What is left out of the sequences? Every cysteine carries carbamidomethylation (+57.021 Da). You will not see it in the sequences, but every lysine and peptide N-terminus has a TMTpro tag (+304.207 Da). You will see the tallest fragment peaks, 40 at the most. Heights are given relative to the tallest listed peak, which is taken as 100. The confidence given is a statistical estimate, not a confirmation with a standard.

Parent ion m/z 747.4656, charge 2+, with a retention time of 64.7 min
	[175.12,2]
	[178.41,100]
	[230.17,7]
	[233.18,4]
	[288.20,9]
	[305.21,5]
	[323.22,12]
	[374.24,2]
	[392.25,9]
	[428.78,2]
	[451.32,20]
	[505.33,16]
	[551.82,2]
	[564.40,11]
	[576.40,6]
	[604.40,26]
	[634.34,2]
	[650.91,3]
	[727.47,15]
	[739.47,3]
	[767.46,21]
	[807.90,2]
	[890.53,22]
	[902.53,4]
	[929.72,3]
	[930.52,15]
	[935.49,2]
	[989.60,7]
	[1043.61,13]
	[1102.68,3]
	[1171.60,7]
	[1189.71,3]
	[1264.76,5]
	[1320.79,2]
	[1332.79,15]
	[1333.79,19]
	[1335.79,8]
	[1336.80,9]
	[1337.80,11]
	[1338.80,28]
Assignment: SLVYYLK
ID confidence: 99%
Lower-ranked matches: none found
Formula: C60[13C]14H118N10[15N]4O17
Backbone bonds with an ion: 6 of 6
Organism: Homo sapiens
Measured neutral mass: 1492.917 Da
Stretches of unproven order: none
Explained peaks: 305.21 is cleaved tag, 392.25 is b1, 451.32 is y1, 505.33 is b2, 564.40 is y2, 576.40 is a3, 604.40 is b3, 727.47 is y3, 739.47 is a4, 767.46 is b4, 890.53 is y4, 902.53 is a5, 930.52 is b5, 989.60 is y5, 1043.61 is b6, 1102.68 is y6

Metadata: The sample originates from Homo sapiens. Sample details: strain: HCT116; material: cell lysate; extract: soluble fraction after 48-58 °C heat gradient; multiplexed treatments: water control, O-acetyl-ADP-ribose, ADP-ribose, nicotinamide, NAD, AMP (1 mM each). The peptides result from digestion with trypsin. Data were collected with HCD fragmentation on Orbitrap Fusion Lumos.